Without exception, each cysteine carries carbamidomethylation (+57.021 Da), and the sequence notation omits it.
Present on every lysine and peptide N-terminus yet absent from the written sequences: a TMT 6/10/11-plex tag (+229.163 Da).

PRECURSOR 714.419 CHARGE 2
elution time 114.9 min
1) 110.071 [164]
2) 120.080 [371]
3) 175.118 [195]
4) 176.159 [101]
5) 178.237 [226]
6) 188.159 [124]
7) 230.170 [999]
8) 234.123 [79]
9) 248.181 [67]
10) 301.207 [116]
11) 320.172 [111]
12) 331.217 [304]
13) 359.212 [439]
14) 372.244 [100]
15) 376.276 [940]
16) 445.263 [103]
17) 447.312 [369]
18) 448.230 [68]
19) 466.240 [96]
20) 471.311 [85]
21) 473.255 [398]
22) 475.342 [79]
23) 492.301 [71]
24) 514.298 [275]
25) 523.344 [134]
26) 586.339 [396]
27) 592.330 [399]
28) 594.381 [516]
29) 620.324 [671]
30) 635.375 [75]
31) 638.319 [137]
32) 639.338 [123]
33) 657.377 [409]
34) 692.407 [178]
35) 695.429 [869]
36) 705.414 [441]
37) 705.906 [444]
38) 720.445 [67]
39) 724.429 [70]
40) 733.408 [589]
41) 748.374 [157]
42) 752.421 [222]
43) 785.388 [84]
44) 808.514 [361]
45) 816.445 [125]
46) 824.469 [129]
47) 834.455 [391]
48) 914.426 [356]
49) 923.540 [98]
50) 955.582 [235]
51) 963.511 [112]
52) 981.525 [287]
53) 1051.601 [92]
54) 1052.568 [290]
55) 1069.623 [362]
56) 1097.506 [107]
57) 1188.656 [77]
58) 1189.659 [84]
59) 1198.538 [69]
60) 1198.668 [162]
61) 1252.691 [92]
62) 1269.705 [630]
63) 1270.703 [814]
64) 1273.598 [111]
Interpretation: ENFITFAK - very strong
Modifications: only the fixed ones
Elemental formula: C62[13C]8H108N12[15N]2O17
Share of listed intensity explained: 59%
Cleavages seen: 7 of 7
Identified fragments: 120.080: Imm-F, 230.170: cleaved tag, 331.217: a(1), 359.212: b(1), 376.276: y(1), 445.263: a(2), 447.312: y(2), 473.255: b(2), 592.330: a(3), 594.381: y(3), 620.324: b(3), 695.429: y(4), 705.414: precursor-H2O^2+, 705.906: precursor-NH3^2+, 733.408: b(4), 808.514: y(5), 816.445: b(5)-H2O, 834.455: b(5), 955.582: y(6), 963.511: b(6)-H2O, 981.525: b(6), 1052.568: b(7), 1069.623: y(7)

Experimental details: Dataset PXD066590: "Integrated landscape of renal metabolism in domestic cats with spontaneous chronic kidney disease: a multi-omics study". The sample was sourced from Felis catus. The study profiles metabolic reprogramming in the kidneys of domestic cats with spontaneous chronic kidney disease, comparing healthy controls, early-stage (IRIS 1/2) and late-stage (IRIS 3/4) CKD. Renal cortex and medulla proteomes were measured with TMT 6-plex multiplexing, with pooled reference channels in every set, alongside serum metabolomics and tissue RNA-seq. Conditions of this sample: material: kidney cortex. Digested with trypsin. The instrument in this experiment was Orbitrap Fusion Lumos.